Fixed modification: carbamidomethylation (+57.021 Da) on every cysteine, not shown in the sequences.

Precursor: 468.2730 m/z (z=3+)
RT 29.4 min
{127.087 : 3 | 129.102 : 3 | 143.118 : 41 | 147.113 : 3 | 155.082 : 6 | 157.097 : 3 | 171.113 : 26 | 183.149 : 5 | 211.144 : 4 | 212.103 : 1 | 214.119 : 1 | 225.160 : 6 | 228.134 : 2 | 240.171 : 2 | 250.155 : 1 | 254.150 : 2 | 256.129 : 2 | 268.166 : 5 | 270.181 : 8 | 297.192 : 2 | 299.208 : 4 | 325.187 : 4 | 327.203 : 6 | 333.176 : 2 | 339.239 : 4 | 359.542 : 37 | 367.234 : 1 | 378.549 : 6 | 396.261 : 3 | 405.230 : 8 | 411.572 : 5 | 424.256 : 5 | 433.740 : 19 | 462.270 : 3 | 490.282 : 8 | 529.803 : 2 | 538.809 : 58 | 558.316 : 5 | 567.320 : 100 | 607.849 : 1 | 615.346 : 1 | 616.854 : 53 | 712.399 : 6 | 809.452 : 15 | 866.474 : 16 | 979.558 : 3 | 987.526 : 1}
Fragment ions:
147.113	y1 +K
333.176	y3 +GE
615.346	y6 +GPK
712.399	y7 +P
809.452	y8 +P
405.230	y8(2+)
866.474	y9 +G
433.740	y9(2+)
979.558	y10 +L
490.282	y10(2+)
538.809	y11(2+) +P
567.320	y12(2+) +G
378.549	y12(3+)
616.854	y13(2+) +V
411.572	y13(3+)
171.113	b2 +GI
270.181	b3 +V
327.203	b4 +G
424.256	b5 +P
129.102	y1-H2O
529.803	y11-H2O(2+)
607.849	y13-H2O(2+)
143.118	a2
299.208	a4
396.261	a5
462.270	prec-H2O(3+)
127.087	internal-GP-CO
155.082	internal-GP
157.097	internal-VG
183.149	internal-PL-CO
211.144	internal-PL
254.150	internal-VGP
268.166	internal-GPL
325.187	internal-GPLG
367.234	internal-IVGP
Proposed sequence: GIVGPLGPPGPKGEK, almost certain
Monoisotopic mass: 1401.7980 Da
Error: -0.6 ppm
Matched intensity: 87%
Cleavages seen: 10 of 14
Order not fixed by the main ion series: G1-I2, G10-K12, G13-E14

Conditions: Conditions of this sample: run type: standard. Fragmentation: HCD. Sample: chemically synthesised peptides.